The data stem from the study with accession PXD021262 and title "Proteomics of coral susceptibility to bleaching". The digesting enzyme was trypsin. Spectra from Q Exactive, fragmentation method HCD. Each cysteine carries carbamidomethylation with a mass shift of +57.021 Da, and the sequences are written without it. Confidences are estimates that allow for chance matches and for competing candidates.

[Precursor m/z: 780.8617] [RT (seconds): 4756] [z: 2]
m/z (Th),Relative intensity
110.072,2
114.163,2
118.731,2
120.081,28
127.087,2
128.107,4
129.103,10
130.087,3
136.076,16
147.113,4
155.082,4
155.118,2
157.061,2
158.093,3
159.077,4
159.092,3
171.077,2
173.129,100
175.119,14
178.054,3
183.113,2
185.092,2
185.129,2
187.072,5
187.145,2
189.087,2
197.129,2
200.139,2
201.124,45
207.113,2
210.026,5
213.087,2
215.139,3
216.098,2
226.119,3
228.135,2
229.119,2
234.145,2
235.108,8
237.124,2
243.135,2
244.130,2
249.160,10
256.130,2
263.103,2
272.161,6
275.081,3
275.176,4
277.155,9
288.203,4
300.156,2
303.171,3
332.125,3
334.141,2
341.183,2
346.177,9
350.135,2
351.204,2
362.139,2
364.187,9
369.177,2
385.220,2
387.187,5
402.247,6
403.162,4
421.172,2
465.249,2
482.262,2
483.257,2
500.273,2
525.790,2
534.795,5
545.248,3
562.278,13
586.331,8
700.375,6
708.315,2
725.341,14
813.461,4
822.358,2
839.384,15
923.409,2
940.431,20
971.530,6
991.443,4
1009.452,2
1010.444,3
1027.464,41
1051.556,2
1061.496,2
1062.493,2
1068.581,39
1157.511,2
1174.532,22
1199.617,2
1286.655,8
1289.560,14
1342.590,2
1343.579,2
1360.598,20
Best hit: SIADFSTNYCNLR (very high, 99%)
Formula: C66H101N19O23S
Intensity explained: 67%
Bond coverage: 11 of 12
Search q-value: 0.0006
Matched peaks: 120.081 imm. F, 136.076 imm. Y, 158.093 y(1)-NH3, 159.077 int AD-CO, 171.077 int ST-H2O, 173.129 a(2), 175.119 y(1), 183.113 b(2)-H2O, 185.129 int IA, 187.072 int AD, 189.087 int ST, 200.139 int NL-CO, 201.124 b(2), 207.113 int FS-CO, 216.098 int TN, 228.135 int NL, 235.108 int FS, 263.103 int DF, 272.161 b(3), 275.081 int CN, 288.203 y(2), 300.156 int IAD, 332.125 int DFS-H2O, 334.141 int ADF, 350.135 int DFS, 369.177 b(4)-H2O, 385.220 y(3)-NH3, 387.187 b(4), 402.247 y(3), 421.172 int ADFS, 545.248 y(4)-NH3, 562.278 y(4), 708.315 y(5)-NH3, 725.341 y(5), 822.358 y(6)-NH3, 839.384 y(6), 923.409 y(7)-NH3, 940.431 y(7), 1009.452 y(8)-H2O, 1010.444 y(8)-NH3, 1027.464 y(8), 1157.511 y(9)-NH3, 1174.532 y(9), 1289.560 y(10), 1342.590 y(11)-H2O, 1343.579 y(11)-NH3, 1360.598 y(11)